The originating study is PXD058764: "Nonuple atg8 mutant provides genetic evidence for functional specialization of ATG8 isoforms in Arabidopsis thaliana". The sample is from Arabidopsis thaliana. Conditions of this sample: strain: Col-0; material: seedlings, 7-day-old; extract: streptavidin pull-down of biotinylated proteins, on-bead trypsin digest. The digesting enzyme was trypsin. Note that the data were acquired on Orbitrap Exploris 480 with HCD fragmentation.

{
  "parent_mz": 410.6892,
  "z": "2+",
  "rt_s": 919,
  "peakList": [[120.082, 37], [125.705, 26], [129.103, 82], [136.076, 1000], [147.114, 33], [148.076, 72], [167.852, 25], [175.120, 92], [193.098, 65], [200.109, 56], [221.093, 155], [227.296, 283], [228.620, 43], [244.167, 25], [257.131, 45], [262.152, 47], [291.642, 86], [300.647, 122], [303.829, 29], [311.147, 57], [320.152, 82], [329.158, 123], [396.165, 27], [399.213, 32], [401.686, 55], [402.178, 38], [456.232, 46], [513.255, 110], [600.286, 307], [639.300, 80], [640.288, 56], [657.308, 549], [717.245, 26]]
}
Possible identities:
1) YGSGGHSR [99%]
Chemical formula: C33H49N13O12
Calculated mass: 819.3624 Da
Matched intensity: 80%
Bonds covered: 7 of 7
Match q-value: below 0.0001
Fragment annotation:
ion	m/z
immonium Y	136.076
y(7)	657.308
y(6)	600.286
b(2)	221.093
y(7)++	329.158
y(6)++	300.647
y(5)	513.255
y(1)	175.120
y(6)-H2O++	291.642
y(7)-H2O++	320.152
y(7)-H2O	639.300
a(2)	193.098
y(7)-NH3	640.288
p-H2O++	401.686
y(2)	262.152
y(4)	456.232
y(5)++	257.131
y(4)++	228.620
p-NH3++	402.178
y(3)	399.213